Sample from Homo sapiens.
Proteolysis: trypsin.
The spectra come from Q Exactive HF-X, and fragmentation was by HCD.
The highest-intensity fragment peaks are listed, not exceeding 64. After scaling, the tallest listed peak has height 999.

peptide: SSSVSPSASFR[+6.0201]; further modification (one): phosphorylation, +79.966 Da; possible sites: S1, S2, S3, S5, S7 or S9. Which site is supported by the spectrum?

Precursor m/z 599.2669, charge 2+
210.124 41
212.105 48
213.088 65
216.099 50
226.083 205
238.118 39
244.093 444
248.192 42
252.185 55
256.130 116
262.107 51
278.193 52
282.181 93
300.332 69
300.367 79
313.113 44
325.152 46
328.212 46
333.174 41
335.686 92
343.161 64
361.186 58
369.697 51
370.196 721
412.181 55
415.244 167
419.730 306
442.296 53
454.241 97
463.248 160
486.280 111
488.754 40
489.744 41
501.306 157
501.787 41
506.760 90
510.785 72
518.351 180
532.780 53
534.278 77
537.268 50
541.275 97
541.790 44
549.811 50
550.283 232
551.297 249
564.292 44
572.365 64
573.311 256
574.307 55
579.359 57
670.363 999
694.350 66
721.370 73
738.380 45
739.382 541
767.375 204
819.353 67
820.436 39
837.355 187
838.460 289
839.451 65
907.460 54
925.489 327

The modified site is S5, giving SSSVS[+79.9663]PSASFR[+6.0201]. Placement on S5 fits b3 at 262.107 and y7 at 837.355; placement on S3 does not. ion(s): y6(2+) at 335.686, y5 at 573.311 and y6 at 670.363 | fits: S5 | does not fit: S7. Checked against b3 at 262.107 and y7 at 837.355: S5 fits, no fit for S2.

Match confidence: high, 99%
Assignments: b3-H2O = 244.093; internal PSA = 256.130; b3 = 262.107; y2 = 328.212; y6(2+) = 335.686; b4-H2O = 343.161; y7-H3PO4(2+) = 370.196; y3 = 415.244; y8-H3PO4(2+) = 419.730; y9-H3PO4(2+) = 463.248; y4 = 486.280; y10-H3PO4(2+) = 506.760; precursor-H3PO4(2+) = 550.283; y5 = 573.311; y6 = 670.363; y7-H3PO4 = 739.382; y7-H2O = 819.353; y7 = 837.355; y8-H3PO4 = 838.460; y9-H3PO4 = 925.489